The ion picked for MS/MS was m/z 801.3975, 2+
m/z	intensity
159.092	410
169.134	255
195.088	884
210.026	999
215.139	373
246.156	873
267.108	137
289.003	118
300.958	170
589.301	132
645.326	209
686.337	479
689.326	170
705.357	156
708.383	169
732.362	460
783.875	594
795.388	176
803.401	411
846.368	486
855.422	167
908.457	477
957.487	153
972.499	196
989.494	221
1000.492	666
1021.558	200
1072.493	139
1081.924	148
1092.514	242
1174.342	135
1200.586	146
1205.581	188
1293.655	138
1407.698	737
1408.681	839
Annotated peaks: [(246.156, "y(2)"), (795.388, "y(6)"), (1021.558, "y(8)"), (1293.655, "y(12)"), (1407.698, "y(14)"), (195.088, "b(2)"), (908.457, "b(11)"), (159.092, "imm(W)")]
Call: GHGGGGSAILTFWDAR
Certainty: fairly high
Monoisotopic mass: 1600.7746 Da | Backbone bonds with an ion: 6 of 15 | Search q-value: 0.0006 | Source protein: Alpha-amylase (LOC100136478, A0ABM3EGJ1) | Taxon: Salmo salar | Order not shown by the fragments: G1-H2, G5-A8, F12-D14, A15-R16

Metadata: Sample source (organism): Salmo salar. Recorded for this sample: material: blood plasma. The enzyme used for digestion was trypsin. The mass spectrometer used for acquisition was Q Exactive.